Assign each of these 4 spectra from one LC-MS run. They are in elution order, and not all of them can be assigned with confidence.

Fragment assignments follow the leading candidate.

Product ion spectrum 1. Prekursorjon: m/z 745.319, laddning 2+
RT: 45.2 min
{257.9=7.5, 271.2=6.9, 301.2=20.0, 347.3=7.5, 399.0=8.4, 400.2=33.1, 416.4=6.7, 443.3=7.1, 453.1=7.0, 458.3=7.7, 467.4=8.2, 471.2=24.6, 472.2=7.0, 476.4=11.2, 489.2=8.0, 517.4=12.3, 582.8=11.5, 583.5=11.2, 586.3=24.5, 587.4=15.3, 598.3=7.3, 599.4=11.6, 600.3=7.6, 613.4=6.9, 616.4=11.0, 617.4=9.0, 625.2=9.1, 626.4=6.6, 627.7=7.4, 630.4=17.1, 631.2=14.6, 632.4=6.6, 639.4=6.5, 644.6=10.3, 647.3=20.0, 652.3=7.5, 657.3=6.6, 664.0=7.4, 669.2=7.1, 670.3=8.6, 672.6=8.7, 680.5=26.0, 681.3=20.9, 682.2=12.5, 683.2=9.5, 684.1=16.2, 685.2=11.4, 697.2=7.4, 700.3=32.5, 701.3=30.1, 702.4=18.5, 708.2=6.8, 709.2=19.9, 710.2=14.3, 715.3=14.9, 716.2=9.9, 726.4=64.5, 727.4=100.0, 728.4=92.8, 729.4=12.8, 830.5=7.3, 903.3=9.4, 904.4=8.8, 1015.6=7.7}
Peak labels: 489.2 [y4], 586.3 [y5], 830.5 [y7], 1015.6 [y9], 458.3 [b5-NH3]
Best candidate: GAC[+57.0215]GQ[+0.9840]GQEDPNSLR (confidence 80%)

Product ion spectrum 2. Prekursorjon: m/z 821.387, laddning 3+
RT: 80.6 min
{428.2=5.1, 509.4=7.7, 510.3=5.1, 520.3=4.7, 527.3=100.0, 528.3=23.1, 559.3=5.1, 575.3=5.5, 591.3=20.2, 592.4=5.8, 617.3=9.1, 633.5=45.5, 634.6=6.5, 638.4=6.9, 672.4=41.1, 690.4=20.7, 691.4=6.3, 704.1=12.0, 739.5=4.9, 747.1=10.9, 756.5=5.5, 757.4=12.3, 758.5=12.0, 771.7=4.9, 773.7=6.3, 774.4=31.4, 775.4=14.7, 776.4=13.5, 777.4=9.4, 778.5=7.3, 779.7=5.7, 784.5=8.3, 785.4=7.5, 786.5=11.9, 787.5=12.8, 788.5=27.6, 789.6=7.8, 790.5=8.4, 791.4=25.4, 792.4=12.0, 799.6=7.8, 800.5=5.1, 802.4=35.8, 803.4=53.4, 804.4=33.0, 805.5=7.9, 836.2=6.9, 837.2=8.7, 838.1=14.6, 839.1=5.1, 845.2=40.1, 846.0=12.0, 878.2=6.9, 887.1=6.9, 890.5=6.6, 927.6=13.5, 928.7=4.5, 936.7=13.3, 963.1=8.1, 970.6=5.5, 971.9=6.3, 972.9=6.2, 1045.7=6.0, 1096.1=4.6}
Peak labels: 520.3 [y4], 591.3 [y5], 690.4 [y6], 791.4 [y7], 890.5 [y8], 838.1 [y15^2+], 788.5 [b6], 887.1 [b15^2+], 936.7 [b16^2+], 1045.7 [b18^2+], 1096.1 [b19^2+], 672.4 [y6-H2O], 774.4 [y7-NH3], 927.6 [b16-H2O^2+], 963.1 [b17-H2O^2+], 592.4 [y5 iso1], 691.4 [y6 iso1], 775.4 [y7-NH3 iso1], 792.4 [y7 iso1]
Best candidate: RQEC[+71.0371]SIPVC[+57.0215]GQDQVTVAM[+15.9949]TPR (confidence 65%)

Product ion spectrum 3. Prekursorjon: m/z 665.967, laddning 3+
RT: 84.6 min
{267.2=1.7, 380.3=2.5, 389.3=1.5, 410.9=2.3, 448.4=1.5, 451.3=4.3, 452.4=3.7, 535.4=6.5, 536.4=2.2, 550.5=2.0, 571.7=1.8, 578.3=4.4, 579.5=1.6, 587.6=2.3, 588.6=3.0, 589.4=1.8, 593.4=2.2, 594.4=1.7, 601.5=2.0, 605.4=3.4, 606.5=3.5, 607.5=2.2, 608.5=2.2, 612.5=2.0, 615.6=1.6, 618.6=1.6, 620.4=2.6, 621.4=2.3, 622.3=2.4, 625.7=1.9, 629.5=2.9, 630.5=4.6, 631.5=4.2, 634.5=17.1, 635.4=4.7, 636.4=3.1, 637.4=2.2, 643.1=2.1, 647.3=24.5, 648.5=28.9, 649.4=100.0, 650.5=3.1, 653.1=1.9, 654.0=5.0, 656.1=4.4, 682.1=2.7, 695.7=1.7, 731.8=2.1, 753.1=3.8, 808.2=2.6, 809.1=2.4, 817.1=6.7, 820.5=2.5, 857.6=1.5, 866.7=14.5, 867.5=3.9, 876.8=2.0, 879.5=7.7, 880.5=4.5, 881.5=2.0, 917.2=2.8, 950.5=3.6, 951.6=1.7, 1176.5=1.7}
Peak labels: 535.4 [y4], 634.5 [y5], 820.5 [y6], 753.1 [y12^2+], 817.1 [y13^2+], 866.7 [y14^2+], 917.2 [y15^2+], 536.4 [y4 iso1], 635.4 [y5 iso1]
Best candidate: YTVQDESHSEWVSC[+57.0215]VR[+14.0157] (confidence 85%)
Mods: carbamidomethylation on C14 and methylation on R16; Monoisotopic mass: 1994.8792 Da; Explained intensity: 17%

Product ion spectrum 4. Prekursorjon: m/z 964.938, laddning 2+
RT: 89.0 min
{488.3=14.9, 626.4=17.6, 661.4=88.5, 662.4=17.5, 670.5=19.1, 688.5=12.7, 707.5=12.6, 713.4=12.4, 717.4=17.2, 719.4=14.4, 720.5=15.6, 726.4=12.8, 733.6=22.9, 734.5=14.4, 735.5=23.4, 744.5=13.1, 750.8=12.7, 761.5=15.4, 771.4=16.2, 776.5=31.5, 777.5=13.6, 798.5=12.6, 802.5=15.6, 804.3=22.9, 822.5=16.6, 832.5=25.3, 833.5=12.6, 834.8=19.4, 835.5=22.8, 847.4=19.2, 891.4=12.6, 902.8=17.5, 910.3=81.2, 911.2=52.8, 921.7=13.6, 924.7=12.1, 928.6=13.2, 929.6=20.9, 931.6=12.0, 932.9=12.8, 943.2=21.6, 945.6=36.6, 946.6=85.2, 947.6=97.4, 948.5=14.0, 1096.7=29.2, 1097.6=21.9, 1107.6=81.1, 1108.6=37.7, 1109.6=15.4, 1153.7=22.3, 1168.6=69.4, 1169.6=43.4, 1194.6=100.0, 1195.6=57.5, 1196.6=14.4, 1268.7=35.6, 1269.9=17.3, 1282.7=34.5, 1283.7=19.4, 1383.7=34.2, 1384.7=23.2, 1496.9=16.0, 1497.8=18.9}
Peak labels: 661.4 [y5], 776.5 [y6], 847.4 [y7], 1107.6 [y9], 1194.6 [y10], 735.5 [b7], 822.5 [b8], 1153.7 [b11], 1268.7 [b12], 717.4 [b7-H2O], 707.5 [a7], 662.4 [y5 iso1], 777.5 [y6 iso1], 1108.6 [y9 iso1], 1195.6 [y10 iso1]
Best candidate: FLC[+57.0215]TGGVSPYADPNTC[+57.0215]R[+14.0157] (confidence 35%)

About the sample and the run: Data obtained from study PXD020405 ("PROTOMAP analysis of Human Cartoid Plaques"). Origin (species): Homo sapiens. The sample: material: carotid atherosclerotic plaque tissue; clinical group: carotid atherosclerosis; method: SDS-PAGE in-gel tryptic digest, label-free LC-MS/MS; fraction: gel band 16. Proteins were cut into peptides with trypsin. The fragmentation method was CID. Fragment tolerance: 0.5 m/z.